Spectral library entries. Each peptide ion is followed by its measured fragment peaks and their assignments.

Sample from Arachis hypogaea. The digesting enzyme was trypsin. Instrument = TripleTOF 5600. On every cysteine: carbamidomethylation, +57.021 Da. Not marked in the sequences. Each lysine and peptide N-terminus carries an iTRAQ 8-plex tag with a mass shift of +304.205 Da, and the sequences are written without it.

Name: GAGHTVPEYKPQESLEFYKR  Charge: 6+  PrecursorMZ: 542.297
110.071 100 imm(H)
136.076 78 imm(Y)
138.038 19
140.052 14
141.094 26
143.104 28
145.108 33
147.108 26
160.091 14
163.110 15
173.131 14
199.110 17
201.184 80
203.186 22
205.192 16
219.189 32
219.200 28
221.195 25
226.117 19
227.102 31
305.207 27
305.209 36 intact tag
314.176 30 b4^2
323.227 23
349.226 36
355.160 12 int(PQE)
362.229 30 b1
405.280 15 a2
414.241 11 b6^2
419.251 55
420.240 14
433.271 39 b2
451.310 27
451.334 12
461.287 26
477.263 11
490.278 34
490.297 53 b3
499.292 16
504.337 12
531.348 14
532.318 15
532.339 35
570.318 15
580.346 11 y6^2
599.340 13
599.359 25
606.297 12
624.353 12
645.411 23
684.375 21
710.384 71
710.389 14 b5-18
728.404 34 b5
742.374 15
781.458 19
809.457 11 b6-18
809.467 12
822.478 15
942.506 10
1046.579 11 y5
1375.744 17 y8
1503.805 11 y9
1600.843 12 y10
Reliability: 99%

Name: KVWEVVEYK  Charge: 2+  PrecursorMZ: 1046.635
126.057 1
138.058 1
141.092 2
143.105 3
145.098 2
145.111 1
147.111 3
159.104 1
161.109 1
163.106 1
168.069 2
201.182 4
202.182 1
203.182 2
204.081 2
204.094 2
205.193 2
219.197 5
221.194 3
223.201 2
251.145 1
305.199 2
305.220 2
323.222 2
404.284 2
418.294 1
451.315 5 y1
461.299 1
548.367 1
576.348 2 b4^2
606.304 1
614.374 4 y2
614.402 2
675.432 1
737.472 2
737.506 5 b1
739.939 2 b7^2
743.435 2
836.574 3 b2
842.456 3
903.976 2
932.524 1
937.496 1
937.566 2
941.552 1 y5
983.458 1
994.545 1
1022.634 1 b3
1037.613 2 precursor-18^2
1038.077 1
1151.671 4
1250.741 3
1250.782 2 b5
1256.671 2 y7
1257.691 2
1337.755 1
1349.824 2 b6
1355.741 4 y8
1478.825 2
1478.859 2 b7
1870.062 4
1873.055 11
2092.036 7
2092.243 100 precursor
Reliability: 99%

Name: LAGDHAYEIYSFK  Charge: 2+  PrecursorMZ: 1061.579
141.101 19
143.106 19
145.108 17
201.180 33
203.186 16
219.196 28
221.194 18
304.222 17
305.209 28 intact tag
390.305 7 a1
396.214 10
418.274 30
418.304 51 b1
428.194 7
435.244 11 b6^2
449.224 10
451.314 49 y1
451.335 9
452.191 9
463.201 10
489.331 48 b2
517.272 10
581.278 16
581.816 16
596.266 10
598.387 26 y2
612.280 10
615.273 9
637.851 9
661.379 100 b4
664.338 9
685.431 41 y3
770.458 10
777.378 13
797.440 11
798.442 40 b5
829.389 13
841.469 10
848.465 25 y4
852.919 9 y12^2
857.351 9
869.437 19
869.481 23 b6
950.467 22
952.485 22
952.965 16
961.540 16
1032.574 19
1090.596 20 y6
1133.576 14 a8
1157.579 17
1161.524 16
1161.568 19
1161.595 41 b8
1253.660 29 y7
1274.646 28 b9
1324.691 19 y8
1437.692 31
1437.763 16
1461.734 28
1461.784 33 y9
1461.840 10
1739.995 14
2104.109 55
Reliability: 99%

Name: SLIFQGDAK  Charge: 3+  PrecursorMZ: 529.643
103.055 8
110.072 37
129.107 6
130.068 7
136.075 13
138.038 9
139.087 7
141.101 8
143.100 14
143.108 9
145.104 19
145.112 6
147.106 9
149.119 7
159.092 9
161.111 6
163.097 6
165.101 12
175.120 18
186.088 7
188.109 6
188.149 6
201.183 51
203.182 15
205.191 20
219.193 25
221.196 10
223.201 10
276.136 7
283.110 7
284.090 8
305.211 12 intact tag
305.212 24
323.229 7
362.232 8
364.249 8 a1
374.233 63
392.243 71 b1
404.286 8
419.249 6
451.286 6
451.310 40 y1
451.333 19
459.321 9
475.311 9
477.333 35 a2
487.316 41 b2-18
504.340 8 y2-18
505.325 100 b2
505.350 18
506.322 12
522.354 13 y2
522.368 10
547.297 6
547.320 9
590.422 17 a3
618.407 76 b3
637.364 7
637.388 6 y3
694.381 12
694.418 25
765.468 9 b4
804.451 6 y5-18
805.422 10 y5-17
Reliability: 99%